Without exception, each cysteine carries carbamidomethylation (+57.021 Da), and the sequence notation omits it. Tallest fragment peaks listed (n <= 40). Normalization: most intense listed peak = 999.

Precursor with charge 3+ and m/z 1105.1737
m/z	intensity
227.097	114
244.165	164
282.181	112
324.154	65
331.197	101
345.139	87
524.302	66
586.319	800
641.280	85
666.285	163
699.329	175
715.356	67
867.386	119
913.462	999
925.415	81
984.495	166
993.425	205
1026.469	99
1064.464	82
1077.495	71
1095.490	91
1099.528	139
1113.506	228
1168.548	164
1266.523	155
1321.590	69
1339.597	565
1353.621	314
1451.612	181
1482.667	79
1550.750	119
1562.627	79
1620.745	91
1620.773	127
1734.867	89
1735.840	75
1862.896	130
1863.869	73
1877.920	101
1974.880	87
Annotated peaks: 244.165: y2 +PK, 331.197: y3 +S, 586.319: y6 +PAS, 715.356: y7 +E, 913.462: y9 +PT, 984.495: y10 +A, 1099.528: y11 +D, 1266.523: y12 +S[Phospho], 1451.612: y14 +GQ, 1974.880: y19, 345.139: b3 +SEQ, 699.329: b6 +KPE, 925.415: b8 +PE, 1026.469: b9 +T, 1113.506: b10 +S, 1339.597: b12 +PE, 1620.773: b15 +PLA, 1862.896: b17 +LE, 1168.548: y12-H3PO4, 1353.621: y14-H3PO4, 1482.667: y15-H3PO4, 1562.627: y15-H2O, 1095.490: b10-H2O, 1321.590: b12-H2O, 282.181: internal-PLA, 324.154: internal-PEP, 641.280: internal-PEPETS
Shortlist:
1. SEQKPEPETSPEPLALEGQS[Phospho]DAPTEPASSPK - 0.98
PTMs: phosphorylation on S20; Molecular formula: C137H218N35O58P; Theoretical neutral mass: 3312.4923 Da; Precursor mass error: +2.1 ppm; Backbone bonds with an ion: 16 of 30; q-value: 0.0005; Protein match: BTB domain-containing protein (SMACR_07310, A0A8S8ZHR1); Location: 943-973; Species: Sordaria macrospora; Residues the ladder does not order: S1-Q3, K4-E6, P7-E8, P11-E12, P13-A15, L16-E17, G18-Q19, P23-T24, P26-S28, P30-K31

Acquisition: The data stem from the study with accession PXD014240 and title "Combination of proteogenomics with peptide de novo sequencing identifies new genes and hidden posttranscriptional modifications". Species sampled: Sordaria macrospora. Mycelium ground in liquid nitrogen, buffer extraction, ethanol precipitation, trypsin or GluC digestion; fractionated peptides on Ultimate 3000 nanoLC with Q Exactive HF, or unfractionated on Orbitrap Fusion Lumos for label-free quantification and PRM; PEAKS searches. Sample conditions: strain: R19027 (wild type); genotype: wild type; genome: PRJNA391581; material: mycelium; time: 7 days; medium: BMM liquid medium; method: trypsin digestion, pH 8. Peptides were produced with trypsin as the protease.